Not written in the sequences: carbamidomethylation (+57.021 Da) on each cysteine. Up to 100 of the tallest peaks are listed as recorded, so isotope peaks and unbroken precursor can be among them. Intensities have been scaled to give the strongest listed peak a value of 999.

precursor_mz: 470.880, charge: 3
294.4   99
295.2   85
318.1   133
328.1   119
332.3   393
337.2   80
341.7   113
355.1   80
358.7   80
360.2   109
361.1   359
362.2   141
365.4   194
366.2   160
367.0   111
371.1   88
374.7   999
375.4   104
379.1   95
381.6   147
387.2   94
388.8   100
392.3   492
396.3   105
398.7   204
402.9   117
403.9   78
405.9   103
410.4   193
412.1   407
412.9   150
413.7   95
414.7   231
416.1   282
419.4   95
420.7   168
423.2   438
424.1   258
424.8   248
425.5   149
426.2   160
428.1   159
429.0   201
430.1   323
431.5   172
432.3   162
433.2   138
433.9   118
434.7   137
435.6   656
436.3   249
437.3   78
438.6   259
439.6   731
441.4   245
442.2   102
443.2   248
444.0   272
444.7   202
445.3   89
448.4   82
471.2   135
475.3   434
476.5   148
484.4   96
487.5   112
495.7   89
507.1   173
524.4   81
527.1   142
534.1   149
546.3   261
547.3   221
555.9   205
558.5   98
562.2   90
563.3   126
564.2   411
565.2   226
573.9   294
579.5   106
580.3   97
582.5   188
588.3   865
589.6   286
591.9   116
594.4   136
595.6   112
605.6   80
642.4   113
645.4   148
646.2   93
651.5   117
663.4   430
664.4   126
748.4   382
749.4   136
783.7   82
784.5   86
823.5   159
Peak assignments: 361.1: y2+ +WR, 475.3: y3+ +N, 588.3: y4+ +I, 748.4: y5+ +C, 374.7: y5++, 582.5: y10++, 507.1: b5+, 564.2: b6+ +G, 663.4: b7+ +V, 332.3: b7++, 412.1: b8++ +C, 664.4: b7+ 13C, 749.4: y5+ 13C
Best hit: SCSTAGVCINWR
Confidence: 0.99
Other candidates: none close
Mods: only the fixed ones; Chemical formula: C57H91N19O19S2; Theoretical neutral mass: 1409.6180 Da; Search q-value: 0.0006

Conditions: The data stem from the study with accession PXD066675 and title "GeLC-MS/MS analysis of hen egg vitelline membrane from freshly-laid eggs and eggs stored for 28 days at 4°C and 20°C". Sample from Gallus gallus. Recorded for this sample: strain: Lohmann Tradition laying hens; material: egg vitelline membrane; time: 28 days storage; treatment: storage at 4 °C. Digested with trypsin. Analysis was carried out on LTQ Orbitrap Velos. Fragments were measured at unit resolution, so match them within 0.5 m/z.